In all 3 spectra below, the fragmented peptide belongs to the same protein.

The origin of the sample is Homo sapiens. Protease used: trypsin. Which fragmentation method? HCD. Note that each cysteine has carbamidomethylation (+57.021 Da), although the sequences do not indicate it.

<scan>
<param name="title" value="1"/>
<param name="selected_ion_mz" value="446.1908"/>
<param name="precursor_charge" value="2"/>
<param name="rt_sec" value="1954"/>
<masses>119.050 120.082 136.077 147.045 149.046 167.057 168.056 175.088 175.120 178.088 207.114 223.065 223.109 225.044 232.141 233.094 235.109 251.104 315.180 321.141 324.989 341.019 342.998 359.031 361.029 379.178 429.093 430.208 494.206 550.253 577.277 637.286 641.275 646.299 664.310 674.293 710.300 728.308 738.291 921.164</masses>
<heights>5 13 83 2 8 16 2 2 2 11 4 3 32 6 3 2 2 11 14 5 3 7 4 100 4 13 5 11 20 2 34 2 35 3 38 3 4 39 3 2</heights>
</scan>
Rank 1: YSFDM[Oxidation]GR
How sure: 99%
Lower-ranked matches: -
Fragment assignments: 120.082 F immonium | 136.077 Y immonium | 175.120 y1+ | 207.114 internal SF-CO | 223.109 a2+ | 232.141 y2+ | 233.094 b2-H2O+ | 235.109 internal SF | 251.104 b2+ | 315.180 y3-CH4SO+ | 321.141 y5++ | 379.178 y3+ | 430.208 y4-CH4SO+ | 494.206 y4+ | 577.277 y5-CH4SO+ | 641.275 y5+ | 664.310 y6-CH4SO+ | 710.300 y6-H2O+ | 728.308 y6+

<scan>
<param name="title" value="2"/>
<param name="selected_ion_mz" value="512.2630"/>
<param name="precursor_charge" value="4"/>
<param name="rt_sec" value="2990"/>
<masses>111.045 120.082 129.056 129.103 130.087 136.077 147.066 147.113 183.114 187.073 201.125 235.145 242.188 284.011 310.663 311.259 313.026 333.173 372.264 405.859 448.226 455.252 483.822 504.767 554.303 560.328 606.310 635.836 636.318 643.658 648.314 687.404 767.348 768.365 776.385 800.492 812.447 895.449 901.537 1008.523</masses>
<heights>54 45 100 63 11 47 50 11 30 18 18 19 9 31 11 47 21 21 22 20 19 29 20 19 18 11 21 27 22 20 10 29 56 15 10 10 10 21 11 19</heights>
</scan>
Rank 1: TQRDFQYVLKMETQMK
How sure: 99%
Lower-ranked matches: -
Fragment assignments: 120.082 F immonium | 129.103 y1-H2O+ | 130.087 y1-NH3+ | 136.077 Y immonium | 147.113 y1+ | 448.226 y7++ | 504.767 y8++ | 554.303 y9++ | 606.310 y14+++ | 635.836 y10++ | 648.314 b5+ | 767.348 y6+ | 776.385 b6+ | 895.449 y7+ | 1008.523 y8+

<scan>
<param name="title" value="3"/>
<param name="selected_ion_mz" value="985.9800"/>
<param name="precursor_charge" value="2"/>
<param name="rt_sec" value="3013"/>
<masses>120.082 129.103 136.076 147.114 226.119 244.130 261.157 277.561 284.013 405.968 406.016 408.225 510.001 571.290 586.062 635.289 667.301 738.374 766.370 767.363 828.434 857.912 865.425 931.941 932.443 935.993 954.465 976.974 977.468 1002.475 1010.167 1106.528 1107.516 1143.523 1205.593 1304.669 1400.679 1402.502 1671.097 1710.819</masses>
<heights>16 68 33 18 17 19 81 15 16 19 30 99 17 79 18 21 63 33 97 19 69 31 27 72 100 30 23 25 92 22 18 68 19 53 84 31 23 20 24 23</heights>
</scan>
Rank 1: WAGTNHVVYN[Deamidated]GSLYFNK
How sure: 99%
Lower-ranked matches: -
Fragment assignments: 120.082 F immonium | 129.103 y1-H2O+ | 136.076 Y immonium | 147.114 y1+ | 244.130 y2-NH3+ | 261.157 y2+ | 408.225 y3+ | 571.290 y4+ | 635.289 b12-H2O++ | 667.301 b6+ | 738.374 a7+ | 766.370 b7+ | 828.434 y7+ | 865.425 b8+ | 976.974 precursor-H2O++ | 977.468 precursor-NH3++ | 1106.528 y9+ | 1143.523 b10+ | 1205.593 y10+ | 1304.669 y11+ | 1400.679 b13+ | 1710.819 b15+

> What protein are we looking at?
Noelin-3 (OLFM3, Q96PB7).

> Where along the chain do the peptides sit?
TQRDFQYVLKMETQMK (107-122), WAGTNHVVYNGSLYFNK (290-306), YSFDMGR (315-321).

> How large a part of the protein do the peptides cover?
Residue count: 40 covered of 478 total (8%).